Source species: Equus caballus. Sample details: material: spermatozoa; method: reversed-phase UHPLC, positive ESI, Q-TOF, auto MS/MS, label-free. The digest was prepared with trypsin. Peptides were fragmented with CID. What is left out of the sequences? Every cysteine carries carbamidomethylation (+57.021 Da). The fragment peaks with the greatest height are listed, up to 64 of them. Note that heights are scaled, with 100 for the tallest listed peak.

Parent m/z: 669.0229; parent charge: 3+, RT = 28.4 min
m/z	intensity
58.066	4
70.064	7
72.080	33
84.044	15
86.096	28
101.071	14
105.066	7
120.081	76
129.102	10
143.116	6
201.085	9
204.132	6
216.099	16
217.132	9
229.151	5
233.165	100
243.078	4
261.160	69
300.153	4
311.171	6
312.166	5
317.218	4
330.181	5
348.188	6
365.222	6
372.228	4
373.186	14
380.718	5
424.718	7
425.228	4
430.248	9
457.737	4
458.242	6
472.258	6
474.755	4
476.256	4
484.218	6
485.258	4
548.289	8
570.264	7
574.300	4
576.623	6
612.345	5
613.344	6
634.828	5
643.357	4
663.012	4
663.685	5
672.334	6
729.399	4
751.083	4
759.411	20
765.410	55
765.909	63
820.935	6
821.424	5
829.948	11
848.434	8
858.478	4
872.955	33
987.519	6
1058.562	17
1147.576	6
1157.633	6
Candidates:
- FLSQPFQVAEVFTGHLGK	99%
Mods: none; Molecular formula: C95H141N23O25; Calculated monoisotopic mass: 2004.0469 Da; Error: -0.0 ppm; Matched intensity: 81%; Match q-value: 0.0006; Precursor neutral mass: 2004.047 Da
Assigned peaks:
58.066	4	none
70.064	7	imm P
72.080	33	imm V
84.044	15	imm E-H2O
86.096	28	imm L/I
101.071	14	imm Q
105.066	7	none
120.081	76	imm F
129.102	10	y1-H2O
143.116	6	none
201.085	9	internal AE
204.132	6	y2
216.099	16	internal SQ
217.132	9	none
229.151	5	none
233.165	100	a2
243.078	4	none
261.160	69	b2
300.153	4	internal VAE
311.171	6	none
312.166	5	none
317.218	4	y3
330.181	5	b3-H2O
348.188	6	b3
365.222	6	none
372.228	4	none
373.186	14	internal QPF
380.718	5	none
424.718	7	none
425.228	4	none
430.248	9	none
457.737	4	none
458.242	6	b4-H2O
472.258	6	internal PFQV
474.755	4	none
476.256	4	b4
484.218	6	none
485.258	4	y9-H2O 2+
548.289	8	none
570.264	7	none
574.300	4	none
576.623	6	none
612.345	5	y6
613.344	6	none
634.828	5	y12-NH3 2+
643.357	4	y12 2+
663.012	4	parent-H2O 3+
663.685	5	none
672.334	6	internal PFQVAE
729.399	4	none
751.083	4	none
759.411	20	y7
765.410	55	y14 2+
765.909	63	y14 2+ iso1
820.935	6	y15-NH3 2+
821.424	5	none
829.948	11	none
848.434	8	b7
858.478	4	y8
872.955	33	y16 2+
987.519	6	y9
1058.562	17	y10
1147.576	6	b10
1157.633	6	y11